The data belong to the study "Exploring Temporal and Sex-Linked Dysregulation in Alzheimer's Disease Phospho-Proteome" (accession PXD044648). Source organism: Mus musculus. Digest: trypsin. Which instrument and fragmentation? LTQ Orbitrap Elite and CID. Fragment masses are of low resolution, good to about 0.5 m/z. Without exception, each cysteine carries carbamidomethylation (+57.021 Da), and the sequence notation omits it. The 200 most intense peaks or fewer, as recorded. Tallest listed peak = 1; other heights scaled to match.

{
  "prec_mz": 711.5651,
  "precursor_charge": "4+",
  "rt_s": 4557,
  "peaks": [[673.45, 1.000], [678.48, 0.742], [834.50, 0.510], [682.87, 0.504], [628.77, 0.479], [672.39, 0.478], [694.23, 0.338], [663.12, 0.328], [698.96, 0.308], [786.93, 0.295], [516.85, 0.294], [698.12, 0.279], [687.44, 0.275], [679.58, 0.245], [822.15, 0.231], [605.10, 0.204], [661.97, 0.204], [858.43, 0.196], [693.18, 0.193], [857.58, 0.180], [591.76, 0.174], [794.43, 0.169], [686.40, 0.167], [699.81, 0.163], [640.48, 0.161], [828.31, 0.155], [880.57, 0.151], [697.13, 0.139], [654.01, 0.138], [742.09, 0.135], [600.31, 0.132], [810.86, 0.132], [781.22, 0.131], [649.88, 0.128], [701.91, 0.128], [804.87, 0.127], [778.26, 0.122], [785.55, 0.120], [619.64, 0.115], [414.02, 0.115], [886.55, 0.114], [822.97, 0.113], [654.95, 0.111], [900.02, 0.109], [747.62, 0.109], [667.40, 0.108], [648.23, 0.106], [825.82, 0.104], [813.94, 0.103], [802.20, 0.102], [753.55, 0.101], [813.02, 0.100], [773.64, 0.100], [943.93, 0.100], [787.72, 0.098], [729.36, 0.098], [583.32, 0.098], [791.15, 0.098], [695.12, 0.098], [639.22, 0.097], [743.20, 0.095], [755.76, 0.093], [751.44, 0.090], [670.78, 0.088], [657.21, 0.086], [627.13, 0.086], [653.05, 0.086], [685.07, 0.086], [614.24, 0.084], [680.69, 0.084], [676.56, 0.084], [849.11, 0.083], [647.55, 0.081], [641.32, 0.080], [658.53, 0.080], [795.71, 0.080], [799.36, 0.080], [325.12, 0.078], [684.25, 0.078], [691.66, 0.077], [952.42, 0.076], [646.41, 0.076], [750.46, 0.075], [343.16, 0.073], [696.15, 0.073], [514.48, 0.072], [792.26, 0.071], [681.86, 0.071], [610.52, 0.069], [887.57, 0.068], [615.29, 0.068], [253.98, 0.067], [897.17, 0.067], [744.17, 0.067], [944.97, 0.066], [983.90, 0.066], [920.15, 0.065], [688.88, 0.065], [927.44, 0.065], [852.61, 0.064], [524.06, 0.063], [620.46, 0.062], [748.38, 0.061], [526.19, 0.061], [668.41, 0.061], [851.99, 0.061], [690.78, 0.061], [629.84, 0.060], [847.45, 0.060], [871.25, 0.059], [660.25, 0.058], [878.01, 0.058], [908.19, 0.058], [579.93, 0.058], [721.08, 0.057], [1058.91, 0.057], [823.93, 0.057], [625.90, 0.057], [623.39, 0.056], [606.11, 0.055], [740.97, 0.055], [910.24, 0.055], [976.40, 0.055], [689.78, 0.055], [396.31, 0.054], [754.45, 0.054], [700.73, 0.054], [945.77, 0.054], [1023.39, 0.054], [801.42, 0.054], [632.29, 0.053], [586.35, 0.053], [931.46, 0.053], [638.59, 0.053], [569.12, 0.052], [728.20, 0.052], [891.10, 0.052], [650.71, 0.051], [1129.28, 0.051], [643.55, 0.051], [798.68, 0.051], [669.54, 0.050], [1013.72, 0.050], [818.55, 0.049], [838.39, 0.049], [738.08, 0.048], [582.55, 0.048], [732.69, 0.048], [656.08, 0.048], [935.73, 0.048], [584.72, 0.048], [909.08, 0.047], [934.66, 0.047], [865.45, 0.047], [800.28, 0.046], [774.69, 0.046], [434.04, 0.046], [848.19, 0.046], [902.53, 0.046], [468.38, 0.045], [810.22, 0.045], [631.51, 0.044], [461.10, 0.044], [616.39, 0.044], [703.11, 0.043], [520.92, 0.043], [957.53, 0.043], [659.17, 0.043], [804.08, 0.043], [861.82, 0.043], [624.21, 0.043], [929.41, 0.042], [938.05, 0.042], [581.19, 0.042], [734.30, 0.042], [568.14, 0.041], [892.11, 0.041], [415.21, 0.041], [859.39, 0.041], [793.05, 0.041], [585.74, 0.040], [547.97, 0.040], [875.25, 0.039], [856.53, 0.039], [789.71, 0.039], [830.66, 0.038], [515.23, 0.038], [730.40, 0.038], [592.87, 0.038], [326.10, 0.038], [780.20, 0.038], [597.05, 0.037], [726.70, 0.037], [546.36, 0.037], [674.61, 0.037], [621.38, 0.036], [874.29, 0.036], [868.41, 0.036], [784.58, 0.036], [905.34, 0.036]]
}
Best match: [Acetyl]-AASAAATAAASAATAASAASGS[Phospho]PGSGEGSAGGEK
How sure: 90%
Calculated monoisotopic mass: 2842.2254 Da
Explained intensity: 15%
Backbone bonds with an ion: 11 of 33
Neutral mass: 2842.231 Da
Order not fixed by the main ion series: A1-A4, A5-T7, A13-A16, S17-A19, G21-S25, G26-E27, G28-K34
Fragment assignments: 343.16 b_4, 586.35 b_7, 605.10 y_7, 606.11 y_7 iso1, 628.77 y_14(2+), 657.21 b_8, 672.39 y_15(2+), 687.44 prec-H3PO4(4+), 694.23 y_17-H3PO4(2+), 786.93 y_18(2+), 791.15 y_9, 794.43 b_20(2+), 799.36 b_10, 800.28 b_10 iso1, 886.55 b_11, 887.57 b_11 iso1, 943.93 y_22(2+), 957.53 b_12